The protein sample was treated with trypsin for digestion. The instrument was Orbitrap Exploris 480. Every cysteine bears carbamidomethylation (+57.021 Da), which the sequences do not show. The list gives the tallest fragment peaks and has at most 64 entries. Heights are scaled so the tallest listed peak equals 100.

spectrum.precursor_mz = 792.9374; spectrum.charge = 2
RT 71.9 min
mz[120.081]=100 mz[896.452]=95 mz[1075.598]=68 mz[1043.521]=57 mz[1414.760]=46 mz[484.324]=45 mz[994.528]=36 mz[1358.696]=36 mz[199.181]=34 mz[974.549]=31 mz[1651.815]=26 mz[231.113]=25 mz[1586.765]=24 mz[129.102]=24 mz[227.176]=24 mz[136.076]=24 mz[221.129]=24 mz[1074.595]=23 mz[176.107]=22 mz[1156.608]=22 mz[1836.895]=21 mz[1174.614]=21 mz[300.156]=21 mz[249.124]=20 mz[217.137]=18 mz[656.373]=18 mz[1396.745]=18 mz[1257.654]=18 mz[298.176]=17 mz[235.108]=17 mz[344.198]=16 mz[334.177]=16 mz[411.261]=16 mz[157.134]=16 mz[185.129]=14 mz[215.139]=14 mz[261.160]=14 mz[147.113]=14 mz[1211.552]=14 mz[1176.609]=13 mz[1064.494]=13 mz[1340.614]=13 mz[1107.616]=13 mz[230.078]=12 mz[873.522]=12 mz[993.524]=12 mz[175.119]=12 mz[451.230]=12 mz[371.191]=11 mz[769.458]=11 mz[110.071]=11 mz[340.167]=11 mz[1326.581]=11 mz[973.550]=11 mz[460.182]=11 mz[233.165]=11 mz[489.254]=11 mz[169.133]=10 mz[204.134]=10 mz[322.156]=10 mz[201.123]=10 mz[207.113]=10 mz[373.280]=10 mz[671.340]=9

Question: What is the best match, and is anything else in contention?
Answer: IITTLFPQYDFVK, probability 0.99

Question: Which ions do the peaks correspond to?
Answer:
147.113,y1
671.340,y5
896.452,y7
1043.521,y8
1156.608,y9
1257.654,y10
1358.696,y11
227.176,b2
129.102,y1-H2O
411.261,b4-H2O
1174.614,b10-H2O
199.181,a2
120.081,imm. F
136.076,imm. Y

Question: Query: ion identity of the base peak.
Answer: The peak at m/z 120.081 is assigned to imm. F, which represents the immonium ion of phenylalanine.

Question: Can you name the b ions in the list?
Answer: b2.

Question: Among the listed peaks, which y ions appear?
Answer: y1, y5, y7, y8, y9, y10 and y11.